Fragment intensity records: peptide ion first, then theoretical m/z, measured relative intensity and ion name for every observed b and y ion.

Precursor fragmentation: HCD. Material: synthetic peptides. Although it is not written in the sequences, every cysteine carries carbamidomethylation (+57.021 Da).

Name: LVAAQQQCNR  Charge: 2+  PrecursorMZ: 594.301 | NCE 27
    213.160  0.500 [b_2]
    284.197  0.170 [b_3]
    355.234  0.090 [b_4]
    417.188  0.110 [y_6^2+]
    449.193  0.170 [y_3]
    488.225  0.250 [y_8^2+]
    577.251  0.170 [y_4]
    705.310  0.270 [y_5]
    833.368  0.210 [y_6]
    904.405  0.300 [y_7]
    975.443  1.000 [y_8]

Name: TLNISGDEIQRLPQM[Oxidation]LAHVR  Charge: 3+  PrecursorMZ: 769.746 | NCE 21
    215.139  0.260 [b_2]
    329.182  0.210 [b_3]
    442.266  0.200 [b_4]
    484.261  0.090 [y_8^2+]
    529.298  0.090 [b_5]
    614.320  0.100 [b_11^2+]
    618.853  0.030 [y_10^2+]
    670.862  0.100 [b_12^2+]
    682.883  0.090 [y_11^2+]
    739.425  0.110 [y_12^2+]
    742.403  0.030 [y_6]
    861.459  0.090 [y_14^2+]
    889.970  0.490 [y_15^2+]
    933.486  1.000 [y_16^2+]
    967.514  0.150 [y_8]
    990.028  0.250 [y_17^2+]
    1047.050  0.870 [y_18^2+]

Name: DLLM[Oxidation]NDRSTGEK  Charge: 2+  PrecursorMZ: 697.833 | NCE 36
    147.113  0.480 [y_1]
    229.118  1.000 [b_2]
    276.155  0.040 [y_2]
    333.177  0.170 [y_3]
    342.202  0.310 [b_3]
    434.225  0.120 [y_4]
    453.717  0.040 [y_8^2+]
    521.257  0.090 [y_5]
    527.235  0.090 [y_9^2+]
    583.777  0.210 [y_10^2+]
    640.319  0.120 [y_11^2+]
    677.358  0.240 [y_6]
    792.385  0.130 [y_7]
    906.428  0.500 [y_8]
    1053.463  0.270 [y_9]
    1119.510  0.070 [b_10]
    1166.547  0.120 [y_10]
    1248.552  0.080 [b_11]

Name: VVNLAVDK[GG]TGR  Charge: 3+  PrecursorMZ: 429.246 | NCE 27
    175.119  0.040 [y_1]
    199.144  0.350 [b_2]
    232.140  0.110 [y_2]
    288.167  0.040 [y_4^2+]
    313.187  0.170 [b_3]
    333.188  0.300 [y_3]
    345.680  0.090 [y_5^2+]
    395.214  0.100 [y_6^2+]
    426.271  0.060 [b_4]
    430.733  0.120 [y_7^2+]
    487.275  0.210 [y_8^2+]
    497.308  0.080 [b_5]
    544.296  0.130 [y_9^2+]
    575.326  0.230 [y_4]
    593.831  0.070 [y_10^2+]
    690.353  0.770 [y_5]
    789.421  0.740 [y_6]
    860.458  1.000 [y_7]
    973.543  0.100 [y_8]
    1087.585  0.010 [y_9]

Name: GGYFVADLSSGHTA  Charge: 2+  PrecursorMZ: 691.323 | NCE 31
    191.103  0.020 [y_2]
    278.114  0.760 [b_3]
    328.162  0.180 [y_3]
    385.183  0.120 [y_4]
    425.182  0.360 [b_4]
    472.215  0.150 [y_5]
    479.235  0.080 [y_10^2+]
    524.250  0.100 [b_5]
    559.247  0.300 [y_6]
    595.287  0.050 [b_6]
    672.331  0.230 [y_7]
    787.358  0.360 [y_8]
    823.398  0.040 [b_8]
    858.395  1.000 [y_9]
    957.464  0.460 [y_10]
    1104.532  0.150 [y_11]

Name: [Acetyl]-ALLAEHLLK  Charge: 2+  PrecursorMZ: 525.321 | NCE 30
    147.113  0.150 [y_1]
    227.139  0.650 [b_2]
    260.197  0.100 [y_2]
    340.223  0.270 [b_3]
    355.713  0.030 [y_6^2+]
    373.281  0.060 [y_3]
    411.260  0.080 [b_4]
    412.255  0.400 [y_7^2+]
    468.797  0.370 [y_8^2+]
    510.340  0.120 [y_4]
    540.303  0.010 [b_5]
    639.382  0.240 [y_5]
    677.362  0.090 [b_6]
    710.420  1.000 [y_6]
    790.446  0.110 [b_7]
    823.504  0.470 [y_7]
    903.530  0.100 [b_8]
    936.588  0.050 [y_8]

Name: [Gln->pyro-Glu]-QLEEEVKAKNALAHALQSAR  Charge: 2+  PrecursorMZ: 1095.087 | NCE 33
    175.119  0.300 [y_1]
    225.123  0.250 [b_2]
    246.156  0.090 [y_2]
    333.188  0.250 [y_3]
    354.166  0.840 [b_3]
    461.247  0.270 [y_4]
    483.209  0.960 [b_4]
    574.331  0.330 [y_5]
    576.318  0.020 [y_11^2+]
    612.251  0.800 [b_5]
    640.365  0.060 [y_12^2+]
    645.368  0.510 [y_6]
    675.884  0.140 [y_13^2+]
    711.320  0.170 [b_6]
    739.931  0.540 [y_14^2+]
    782.427  0.690 [y_7]
    789.465  0.320 [y_15^2+]
    808.426  0.030 [b_15^2+]
    853.464  0.720 [y_8]
    853.987  0.150 [y_16^2+]
    864.968  0.020 [b_16^2+]
    910.452  0.440 [b_8]
    918.508  0.120 [y_17^2+]
    966.548  0.460 [y_9]
    983.029  0.020 [y_18^2+]
    1037.585  0.570 [y_10]
    1039.571  0.120 [y_19^2+]
    1151.628  1.000 [y_11]
    1223.627  0.060 [b_11]
    1279.723  0.770 [y_12]
    1336.711  0.070 [b_12]
    1350.760  0.990 [y_13]
    1407.748  0.080 [b_13]
    1478.855  0.470 [y_14]
    1544.807  0.080 [b_14]
    1577.923  0.080 [y_15]
    1615.844  0.050 [b_15]
    1706.966  0.020 [y_16]
    1728.928  0.020 [b_16]

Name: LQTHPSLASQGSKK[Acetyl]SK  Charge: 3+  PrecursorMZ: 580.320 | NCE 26
    147.113  0.030 [y_1]
    234.145  0.020 [y_2]
    242.150  0.270 [b_2]
    338.703  0.030 [y_6^2+]
    343.198  0.070 [b_3]
    402.732  0.030 [y_7^2+]
    404.250  0.030 [y_3]
    424.735  0.020 [b_8^2+]
    446.248  0.110 [y_8^2+]
    468.251  0.060 [b_9^2+]
    480.257  0.170 [b_4]
    581.825  0.030 [y_11^2+]
    619.377  0.020 [y_5]
    630.351  0.960 [y_12^2+]
    676.399  0.200 [y_6]
    698.881  0.300 [y_13^2+]
    749.405  1.000 [y_14^2+]
    804.457  0.020 [y_7]
    813.434  0.060 [y_15^2+]
    848.462  0.060 [b_8]
    891.489  0.060 [y_8]
    935.495  0.020 [b_9]
    1259.695  0.060 [y_12]

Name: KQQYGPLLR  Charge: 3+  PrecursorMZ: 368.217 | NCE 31
    175.119  0.450 [y_1]
    193.113  0.025 [b_3^2+]
    249.674  0.312 [y_4^2+]
    257.161  0.137 [b_2]
    278.184  0.012 [y_5^2+]
    288.203  0.438 [y_2]
    385.219  0.538 [b_3]
    401.287  0.688 [y_3]
    498.340  1.000 [y_4]
    548.283  0.050 [b_4]
    555.361  0.363 [y_5]
    605.304  0.125 [b_5]
    718.425  0.025 [y_6]

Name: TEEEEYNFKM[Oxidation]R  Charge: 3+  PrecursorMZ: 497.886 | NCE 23
    231.098  0.250 [b_2]
    356.184  0.010 [y_5^2+]
    360.140  0.020 [b_3]
    437.716  0.050 [y_6^2+]
    502.237  0.060 [y_7^2+]
    566.758  0.160 [y_8^2+]
    631.280  1.000 [y_9^2+]
    695.801  0.150 [y_10^2+]
    711.361  0.010 [y_5]

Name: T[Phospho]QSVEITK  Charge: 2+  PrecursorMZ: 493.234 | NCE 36
    147.113  0.640 [y_1]
    248.160  1.000 [y_2]
    295.181  0.010 [y_5^2+]
    361.245  0.480 [y_3]
    402.727  0.010 [y_7^2+]
    490.287  0.710 [y_4]
    589.356  0.300 [y_5]
    676.388  0.480 [y_6]
    804.446  0.080 [y_7]

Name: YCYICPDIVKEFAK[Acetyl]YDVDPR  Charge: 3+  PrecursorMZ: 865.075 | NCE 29
    175.119  0.040 [y_1]
    272.172  1.000 [y_2]
    324.101  0.330 [b_2]
    387.199  0.010 [y_3]
    486.267  0.020 [y_4]
    487.165  0.160 [b_3]
    600.249  0.030 [b_4]
    601.294  0.030 [y_5]
    760.279  0.010 [b_5]
    764.357  0.050 [y_6]
    917.473  0.110 [y_15^2+]
    934.463  0.030 [y_7]
    997.488  0.120 [y_16^2+]
    1005.500  0.040 [y_8]
    1054.030  0.060 [y_17^2+]
    1135.562  0.110 [y_18^2+]
    1152.568  0.040 [y_9]
    1215.577  0.010 [y_19^2+]
    1281.611  0.040 [y_10]
    1409.706  0.040 [y_11]
    1508.774  0.020 [y_12]

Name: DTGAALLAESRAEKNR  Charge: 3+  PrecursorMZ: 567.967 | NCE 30
    217.082  0.140 [b_2]
    274.103  0.080 [b_3]
    345.140  0.090 [b_4]
    416.178  0.070 [b_5]
    529.262  0.020 [b_6]
    530.778  0.010 [y_9^2+]
    578.801  0.020 [b_12^2+]
    587.320  0.410 [y_10^2+]
    643.862  0.460 [y_11^2+]
    679.381  0.610 [y_12^2+]
    714.900  0.200 [y_13^2+]
    743.410  1.000 [y_14^2+]
    793.934  0.010 [y_15^2+]